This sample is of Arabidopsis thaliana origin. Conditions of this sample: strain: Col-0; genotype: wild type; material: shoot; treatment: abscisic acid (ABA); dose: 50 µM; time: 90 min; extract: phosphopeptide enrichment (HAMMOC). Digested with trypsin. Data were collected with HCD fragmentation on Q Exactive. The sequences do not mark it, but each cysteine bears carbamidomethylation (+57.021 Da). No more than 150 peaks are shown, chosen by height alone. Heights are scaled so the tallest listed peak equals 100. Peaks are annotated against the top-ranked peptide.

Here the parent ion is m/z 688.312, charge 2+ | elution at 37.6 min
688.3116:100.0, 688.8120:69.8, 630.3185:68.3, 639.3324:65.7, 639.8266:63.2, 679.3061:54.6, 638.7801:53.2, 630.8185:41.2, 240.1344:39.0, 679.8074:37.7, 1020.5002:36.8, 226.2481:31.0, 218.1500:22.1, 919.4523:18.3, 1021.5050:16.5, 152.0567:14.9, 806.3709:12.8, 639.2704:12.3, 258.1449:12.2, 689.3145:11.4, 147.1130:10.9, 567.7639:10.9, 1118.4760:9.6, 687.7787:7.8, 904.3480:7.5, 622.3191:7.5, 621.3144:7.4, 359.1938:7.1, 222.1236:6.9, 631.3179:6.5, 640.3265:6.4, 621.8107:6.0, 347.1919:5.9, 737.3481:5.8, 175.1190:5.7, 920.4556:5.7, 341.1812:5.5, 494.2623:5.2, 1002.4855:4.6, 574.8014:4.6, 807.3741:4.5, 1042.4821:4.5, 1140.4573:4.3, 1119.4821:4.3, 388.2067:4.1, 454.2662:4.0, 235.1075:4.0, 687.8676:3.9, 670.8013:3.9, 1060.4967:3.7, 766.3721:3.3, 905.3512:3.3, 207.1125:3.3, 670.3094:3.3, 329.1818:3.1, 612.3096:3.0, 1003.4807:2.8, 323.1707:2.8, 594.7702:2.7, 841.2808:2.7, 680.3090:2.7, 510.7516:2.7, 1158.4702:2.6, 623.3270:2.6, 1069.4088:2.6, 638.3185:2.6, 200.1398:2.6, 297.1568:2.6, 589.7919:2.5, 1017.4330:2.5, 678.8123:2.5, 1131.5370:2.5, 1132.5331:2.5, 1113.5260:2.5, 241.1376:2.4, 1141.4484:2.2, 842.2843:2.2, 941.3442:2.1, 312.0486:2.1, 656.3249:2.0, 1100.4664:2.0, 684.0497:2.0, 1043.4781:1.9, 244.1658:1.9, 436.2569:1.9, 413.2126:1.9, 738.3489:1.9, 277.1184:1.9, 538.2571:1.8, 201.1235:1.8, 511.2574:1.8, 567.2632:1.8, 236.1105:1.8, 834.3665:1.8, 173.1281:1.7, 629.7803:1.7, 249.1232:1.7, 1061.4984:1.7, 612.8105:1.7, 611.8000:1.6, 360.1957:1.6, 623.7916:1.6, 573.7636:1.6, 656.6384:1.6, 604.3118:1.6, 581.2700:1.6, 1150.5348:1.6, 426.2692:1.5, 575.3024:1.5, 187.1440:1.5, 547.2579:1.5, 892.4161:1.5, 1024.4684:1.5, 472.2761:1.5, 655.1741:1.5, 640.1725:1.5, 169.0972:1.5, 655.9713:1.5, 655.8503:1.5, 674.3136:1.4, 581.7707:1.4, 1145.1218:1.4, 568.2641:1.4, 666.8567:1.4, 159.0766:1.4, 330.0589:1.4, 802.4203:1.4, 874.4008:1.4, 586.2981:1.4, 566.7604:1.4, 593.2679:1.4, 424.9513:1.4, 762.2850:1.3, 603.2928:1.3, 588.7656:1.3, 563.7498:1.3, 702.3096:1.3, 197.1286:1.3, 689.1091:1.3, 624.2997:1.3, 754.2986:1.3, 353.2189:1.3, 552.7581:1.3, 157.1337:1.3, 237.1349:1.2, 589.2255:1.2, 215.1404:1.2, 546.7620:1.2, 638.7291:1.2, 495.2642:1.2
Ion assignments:
- 147.1130: y1
- 218.1500: y2
- 347.1919: y3
- 494.2623: y4
- 622.3191: y5
- 737.3481: y6
- 904.3480: y7
- 1017.4330: y8
- 1118.4760: y9
- 623.7916: y10²⁺
- 258.1449: b2
- 359.1938: b3
- 472.2761: b4
- 639.2704: b5
- 754.2986: b6
- 1158.4702: b9
- 200.1398: y2-H2O
- 201.1235: y2-NH3
- 329.1818: y3-H2O
- 604.3118: y5-H2O
- 806.3709: y7-H3PO4
- 919.4523: y8-H3PO4
- 1020.5002: y9-H3PO4
- 1100.4664: y9-H2O
- 510.7516: y9-H3PO4²⁺
- 574.8014: y10-H3PO4²⁺
- 240.1344: b2-H2O
- 341.1812: b3-H2O
- 454.2662: b4-H2O
- 656.3249: b6-H3PO4
- 1060.4967: b9-H3PO4
- 1140.4573: b9-H2O
- 1131.5370: b10-H3PO4
- 679.3061: p-H2O²⁺
- 688.3116: p²⁺
- 187.1440: internal TL-CO
- 197.1286: internal TL-H2O
- 215.1404: internal TL
- 249.1232: internal FE-CO
- 277.1184: internal FE
- 241.1376: b2-H2O M+1
- 360.1957: b3 M+1
- 495.2642: y4 M+1
- 511.2574: y9-H3PO4²⁺ M+1
- 575.3024: y10-H3PO4²⁺ M+1
- 623.3270: y5 M+1
- 679.8074: p-H2O²⁺ M+1
- 680.3090: p-H2O²⁺ M+2
- 688.8120: p²⁺ M+1
- 689.3145: p²⁺ M+2
- 738.3489: y6 M+1
- 807.3741: y7-H3PO4 M+1
- 905.3512: y7 M+1
- 920.4556: y8-H3PO4 M+1
- 1021.5050: y9-H3PO4 M+1
- 1061.4984: b9-H3PO4 M+1
- 1119.4821: y9 M+1
- 1132.5331: b10-H3PO4 M+1
Peptide candidates:
#1 EKTLS[+79.9663]DQFEAK: confident, 99%
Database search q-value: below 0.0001; Measured neutral mass: 1374.609 Da